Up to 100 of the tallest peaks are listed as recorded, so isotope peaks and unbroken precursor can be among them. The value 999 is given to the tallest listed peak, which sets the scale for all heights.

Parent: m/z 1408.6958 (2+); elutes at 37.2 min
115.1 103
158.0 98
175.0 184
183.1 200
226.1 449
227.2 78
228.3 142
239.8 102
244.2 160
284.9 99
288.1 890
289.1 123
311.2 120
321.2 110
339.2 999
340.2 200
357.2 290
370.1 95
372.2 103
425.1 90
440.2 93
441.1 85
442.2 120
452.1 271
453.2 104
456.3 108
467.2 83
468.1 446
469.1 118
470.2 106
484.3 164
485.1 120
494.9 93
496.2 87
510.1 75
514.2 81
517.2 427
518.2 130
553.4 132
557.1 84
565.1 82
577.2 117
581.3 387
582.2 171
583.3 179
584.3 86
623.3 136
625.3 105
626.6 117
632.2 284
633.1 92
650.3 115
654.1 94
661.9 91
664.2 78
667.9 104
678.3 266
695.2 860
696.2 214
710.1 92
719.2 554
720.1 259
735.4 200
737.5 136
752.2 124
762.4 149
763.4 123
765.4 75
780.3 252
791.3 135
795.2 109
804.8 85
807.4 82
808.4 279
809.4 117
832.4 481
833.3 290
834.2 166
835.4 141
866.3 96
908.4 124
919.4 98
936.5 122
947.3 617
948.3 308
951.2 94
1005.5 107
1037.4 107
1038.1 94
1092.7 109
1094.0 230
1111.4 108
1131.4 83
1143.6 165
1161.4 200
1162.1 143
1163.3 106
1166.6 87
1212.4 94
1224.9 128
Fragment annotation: 175.0 y1 +R, 288.1 y2 +L, 517.2 y4 +ND, 632.2 y5 +D, 719.2 y6 +S, 832.4 y7 +L, 947.3 y8 +D, 1161.4 y10 +TI, 339.2 b3 +IPQ, 452.1 b4 +I, 581.3 b5 +E, 695.2 b6 +N, 808.4 b7 +L, 936.5 b9 +GA, 1037.4 b10 +T, 158.0 y1-17, 321.2 b3-18, 678.3 b6-17, 791.3 b7-17, 919.4 b9-17, 183.1 a2, 311.2 a3, 780.3 a7, 908.4 a9, 453.2 b4 iso1, 518.2 y4 iso1, 582.2 b5 iso1, 633.1 y5 iso1, 696.2 b6 iso1, 720.1 y6 iso1, 809.4 b7 iso1, 833.3 y7 iso1, 948.3 y8 iso1
Hits:
  IPQIENLGATLDQFDTIDLSDNDLR | high
Modified residues: none
Formula: C121H194N32O45
Theoretical neutral mass: 2815.3876 Da
Share of listed intensity explained: 54%
Cleavages seen: 15 of 24
Protein: Probable U2 small nuclear ribonucleoprotein A' (U2A, Q9V4Q8)
Residues the ladder does not order: I1-Q3, G8-A9, L11-D15, T16-I17, N22-D23

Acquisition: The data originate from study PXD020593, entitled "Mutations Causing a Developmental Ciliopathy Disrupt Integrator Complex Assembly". Organisms in this study: Drosophila melanogaster and Homo sapiens. The sample: strain: S2. Digested with trypsin. The mass spectrometer was Orbitrap Fusion. MS2 resolution: low (0.5 m/z tolerance).